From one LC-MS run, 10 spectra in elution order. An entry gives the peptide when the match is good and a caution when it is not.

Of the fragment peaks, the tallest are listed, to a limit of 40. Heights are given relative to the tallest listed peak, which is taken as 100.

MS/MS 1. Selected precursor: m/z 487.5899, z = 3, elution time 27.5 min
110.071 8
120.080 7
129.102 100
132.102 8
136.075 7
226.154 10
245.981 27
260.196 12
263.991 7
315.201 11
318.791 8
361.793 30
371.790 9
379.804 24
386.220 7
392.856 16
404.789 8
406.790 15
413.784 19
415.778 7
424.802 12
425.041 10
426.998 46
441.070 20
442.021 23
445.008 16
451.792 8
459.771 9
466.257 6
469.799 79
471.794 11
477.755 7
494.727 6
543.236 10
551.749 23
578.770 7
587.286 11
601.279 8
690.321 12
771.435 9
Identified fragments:
- 132.102: y1+
- 260.196: y2+
- 771.435: y7+
- 386.220: y7++
- 690.321: b5+
- 494.727: b8++
- 551.749: b9++
- 601.279: b10++
- 543.236: b9-NH3++
- 466.257: prec-CH4SO+++
Ranked matches:
1. M(ox)RKEEPSNNVKL (confidence 90%)
Bond coverage: 5 of 11 | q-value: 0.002 | Measured neutral mass: 1459.748 Da

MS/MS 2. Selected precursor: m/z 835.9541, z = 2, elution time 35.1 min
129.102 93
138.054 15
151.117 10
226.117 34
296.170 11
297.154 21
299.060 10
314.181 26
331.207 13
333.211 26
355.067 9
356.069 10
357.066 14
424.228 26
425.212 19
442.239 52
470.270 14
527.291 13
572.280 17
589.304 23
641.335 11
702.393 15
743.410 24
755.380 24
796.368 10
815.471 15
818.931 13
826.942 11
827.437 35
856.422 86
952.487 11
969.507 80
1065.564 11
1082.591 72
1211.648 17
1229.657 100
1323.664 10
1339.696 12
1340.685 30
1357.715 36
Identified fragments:
- 333.211: y3+
- 470.270: y4+
- 527.291: y5+
- 641.335: y6+
- 755.380: y7+
- 856.422: y8+
- 969.507: y9+
- 1082.591: y10+
- 1229.657: y11+
- 1357.715: y12+
- 743.410: y13++
- 314.181: b3+
- 442.239: b4+
- 589.304: b5+
- 702.393: b6+
- 815.471: b7+
- 129.102: y1-H2O+
- 952.487: y9-NH3+
- 1065.564: y10-NH3+
- 1211.648: y11-H2O+
- 1339.696: y12-H2O+
- 1340.685: y12-NH3+
- 296.170: b3-H2O+
- 297.154: b3-NH3+
- 424.228: b4-H2O+
- 425.212: b4-NH3+
- 572.280: b5-NH3+
- 826.942: prec-H2O++
- 827.437: prec-NH3++
Ranked matches:
1. ANKQFLLTNNGHSVK (confidence 99%)
Bond coverage: 11 of 14 | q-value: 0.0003 | Measured neutral mass: 1669.894 Da

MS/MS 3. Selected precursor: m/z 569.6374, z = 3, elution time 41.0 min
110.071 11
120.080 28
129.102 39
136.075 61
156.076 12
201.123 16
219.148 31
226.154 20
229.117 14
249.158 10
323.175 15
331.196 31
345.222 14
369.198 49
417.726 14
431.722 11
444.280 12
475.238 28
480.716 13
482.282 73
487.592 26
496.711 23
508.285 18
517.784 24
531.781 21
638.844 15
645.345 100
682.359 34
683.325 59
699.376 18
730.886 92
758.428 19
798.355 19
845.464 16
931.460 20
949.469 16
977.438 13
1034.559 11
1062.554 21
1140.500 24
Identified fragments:
- 156.076: y1+
- 369.198: y3+
- 482.282: y4+
- 645.345: y5+
- 323.175: y5++
- 758.428: y6+
- 845.464: y7+
- 699.376: b6+
- 431.722: b7++
- 949.469: b8+
- 475.238: b8++
- 1062.554: b9+
- 531.781: b9++
- 931.460: b8-H2O+
- 1034.559: a9+
- 201.123: SL internal
- 110.071: imm H
- 136.075: imm Y
Ranked matches:
1. KERVGEYSLYIGRH (confidence 99%)
Bond coverage: 7 of 13 | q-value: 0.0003 | Measured neutral mass: 1705.890 Da

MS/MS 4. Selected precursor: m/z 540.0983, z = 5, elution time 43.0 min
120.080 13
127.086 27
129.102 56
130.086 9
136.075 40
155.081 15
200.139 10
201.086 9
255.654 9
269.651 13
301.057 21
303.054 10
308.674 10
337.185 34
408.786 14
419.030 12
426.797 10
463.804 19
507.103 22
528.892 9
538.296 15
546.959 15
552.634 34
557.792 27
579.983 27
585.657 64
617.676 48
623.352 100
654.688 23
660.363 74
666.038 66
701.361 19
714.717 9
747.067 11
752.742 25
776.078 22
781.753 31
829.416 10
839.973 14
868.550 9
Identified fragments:
- 552.634: y14+++
- 585.657: y15+++
- 623.352: y16+++
- 666.038: y17+++
- 752.742: y19+++
- 781.753: y20+++
- 155.081: b2+
- 538.296: b6+
- 269.651: b6++
- 701.361: b7+
- 829.416: b8+
- 337.185: b4-NH3+
- 127.086: a2+
- 200.139: AK internal
- 136.075: imm Y
Ranked matches:
1. GPAKSPYQLVLQHSRLRGRQHGPN (confidence 90%)
Bond coverage: 8 of 23 | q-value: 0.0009 | Measured neutral mass: 2695.455 Da

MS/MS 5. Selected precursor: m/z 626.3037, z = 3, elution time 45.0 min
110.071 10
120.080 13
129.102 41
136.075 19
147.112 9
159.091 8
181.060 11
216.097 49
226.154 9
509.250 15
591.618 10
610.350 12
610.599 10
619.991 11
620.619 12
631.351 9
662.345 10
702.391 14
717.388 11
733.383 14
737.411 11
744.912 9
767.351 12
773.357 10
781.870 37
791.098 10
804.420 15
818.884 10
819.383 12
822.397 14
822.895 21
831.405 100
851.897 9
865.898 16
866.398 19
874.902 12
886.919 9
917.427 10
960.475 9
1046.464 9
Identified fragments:
- 147.112: y1+
- 631.351: y5+
- 702.391: y6+
- 960.475: y8+
- 781.870: y12++
- 831.405: y13++
- 216.097: b2+
- 917.427: b7+
- 1046.464: b8+
- 865.898: b14++
- 129.102: y1-H2O+
- 773.357: y12-NH3++
- 822.397: y13-H2O++
- 822.895: y13-NH3++
- 886.919: y14-NH3++
- 159.091: imm W
- 866.398: b14++ iso1
Ranked matches:
1. SQVMREWEEAERQAK (confidence 99%)
Bond coverage: 7 of 14 | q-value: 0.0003 | Measured neutral mass: 1875.889 Da

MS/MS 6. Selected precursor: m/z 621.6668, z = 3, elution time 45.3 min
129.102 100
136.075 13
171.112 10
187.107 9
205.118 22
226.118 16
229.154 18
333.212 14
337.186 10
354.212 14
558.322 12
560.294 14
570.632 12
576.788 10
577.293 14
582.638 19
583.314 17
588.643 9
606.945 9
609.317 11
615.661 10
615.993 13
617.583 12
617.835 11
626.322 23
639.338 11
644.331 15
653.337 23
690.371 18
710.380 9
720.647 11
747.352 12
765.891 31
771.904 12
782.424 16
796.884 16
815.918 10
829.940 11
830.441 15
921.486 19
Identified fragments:
- 205.118: y2+
- 333.212: y3+
- 558.322: y5+
- 921.486: b8+
- 560.294: b10++
- 653.337: b11++
- 765.891: b13++
- 829.940: b14++
- 187.107: y2-H2O+
- 644.331: b11-H2O++
- 615.661: prec-H2O+++
- 615.993: prec-NH3+++
- 354.212: PQK internal
- 830.441: b14++ iso1
Ranked matches:
1. DGKDVLRHPTWPQKSV (confidence 90%)
Bond coverage: 5 of 15 | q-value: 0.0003 | Measured neutral mass: 1861.979 Da

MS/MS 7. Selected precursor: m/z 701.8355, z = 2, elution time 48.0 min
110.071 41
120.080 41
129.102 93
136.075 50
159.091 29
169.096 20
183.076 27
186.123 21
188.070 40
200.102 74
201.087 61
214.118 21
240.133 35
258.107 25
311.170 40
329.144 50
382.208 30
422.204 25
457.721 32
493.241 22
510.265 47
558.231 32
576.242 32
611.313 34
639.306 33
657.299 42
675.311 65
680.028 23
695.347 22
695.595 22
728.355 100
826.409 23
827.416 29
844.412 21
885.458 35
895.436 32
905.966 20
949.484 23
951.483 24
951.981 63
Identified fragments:
- 728.355: y8+
- 827.416: y9+
- 214.118: b3+
- 576.242: b7+
- 675.311: b8+
- 201.087: y2-H2O+
- 329.144: y3-H2O+
- 558.231: b7-H2O+
- 611.313: b8-CH4SO+
- 657.299: b8-H2O+
- 186.123: a3+
- 240.133: PAA internal
- 311.170: PAAA internal
- 382.208: PAAAA internal
- 510.265: PAAAAQ internal
Ranked matches:
1. GGVM(ox)SGAVPAAAAQEA (confidence 60%)
Measured neutral mass: 1401.656 Da

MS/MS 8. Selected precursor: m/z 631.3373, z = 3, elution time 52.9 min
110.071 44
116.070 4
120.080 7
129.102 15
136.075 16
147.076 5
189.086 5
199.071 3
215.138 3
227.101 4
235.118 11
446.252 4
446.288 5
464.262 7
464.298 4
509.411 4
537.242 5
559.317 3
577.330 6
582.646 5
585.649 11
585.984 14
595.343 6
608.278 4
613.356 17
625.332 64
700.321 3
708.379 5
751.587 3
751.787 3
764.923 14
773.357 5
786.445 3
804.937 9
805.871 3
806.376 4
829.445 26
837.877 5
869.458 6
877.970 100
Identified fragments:
- 147.076: y1+
- 786.445: y7+
- 708.379: y13++
- 764.923: y14++
- 829.445: y15++
- 877.970: y16++
- 585.649: y16+++
- 235.118: b2+
- 869.458: y16-NH3++
- 625.332: prec-H2O+++
- 227.101: PE internal
- 110.071: imm H
- 585.984: y16+++ iso1
Ranked matches:
1. HPELSRSGELAVRALEQ (confidence 90%)
Bond coverage: 6 of 16 | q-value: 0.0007 | Measured neutral mass: 1890.990 Da

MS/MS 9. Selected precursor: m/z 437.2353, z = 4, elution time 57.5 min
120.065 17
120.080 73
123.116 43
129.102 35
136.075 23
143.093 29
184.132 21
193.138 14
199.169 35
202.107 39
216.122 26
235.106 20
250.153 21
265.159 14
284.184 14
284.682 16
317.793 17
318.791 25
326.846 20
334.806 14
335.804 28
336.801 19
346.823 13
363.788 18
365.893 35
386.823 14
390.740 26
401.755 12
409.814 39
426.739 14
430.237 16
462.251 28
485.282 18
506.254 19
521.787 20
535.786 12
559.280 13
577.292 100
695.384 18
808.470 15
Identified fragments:
- 120.065: y1+
- 506.254: y4+
- 577.292: y5+
- 695.384: b6+
- 808.470: b7+
- 462.251: b8++
- 535.786: b9++
- 559.280: y5-H2O+
- 120.080: b3-H2O++
- 136.075: imm Y
Ranked matches:
1. AGKKYFIDFVARETT (confidence 99%)
Bond coverage: 7 of 14 | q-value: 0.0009 | Measured neutral mass: 1744.912 Da

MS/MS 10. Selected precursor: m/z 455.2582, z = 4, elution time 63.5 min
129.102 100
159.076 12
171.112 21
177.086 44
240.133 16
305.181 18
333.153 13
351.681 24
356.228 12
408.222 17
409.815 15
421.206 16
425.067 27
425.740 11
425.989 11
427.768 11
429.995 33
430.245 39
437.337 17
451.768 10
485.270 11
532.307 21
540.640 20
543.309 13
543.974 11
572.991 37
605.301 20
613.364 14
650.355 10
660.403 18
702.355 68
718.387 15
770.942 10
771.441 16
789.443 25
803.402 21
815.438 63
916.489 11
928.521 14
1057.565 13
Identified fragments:
- 177.086: y2+
- 305.181: y3+
- 532.307: y5+
- 660.403: y6+
- 789.443: y7+
- 451.768: y8++
- 540.640: y14+++
- 572.991: y15+++
- 429.995: y15++++
- 803.402: b7+
- 916.489: b8+
- 159.076: y2-H2O+
- 771.441: y7-H2O+
- 171.112: a2+
- 356.228: KNL internal
- 485.270: IEKN internal
- 702.355: PTRFAE internal
- 430.245: y15++++ iso1
Ranked matches:
1. TPTRFAEIIEKNLKSA (confidence 99%)
Bond coverage: 9 of 15 | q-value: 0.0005 | Measured neutral mass: 1817.004 Da

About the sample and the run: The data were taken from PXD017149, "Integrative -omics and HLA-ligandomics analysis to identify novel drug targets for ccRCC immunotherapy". This one is from Homo sapiens. Conditions of this sample: material: tumor tissue; clinical group: clear cell renal cell carcinoma; extract: HLA class II peptides (Tü39 and L243 immunoprecipitation). Protease digestion: not performed. Instrument: LTQ Orbitrap, HCD.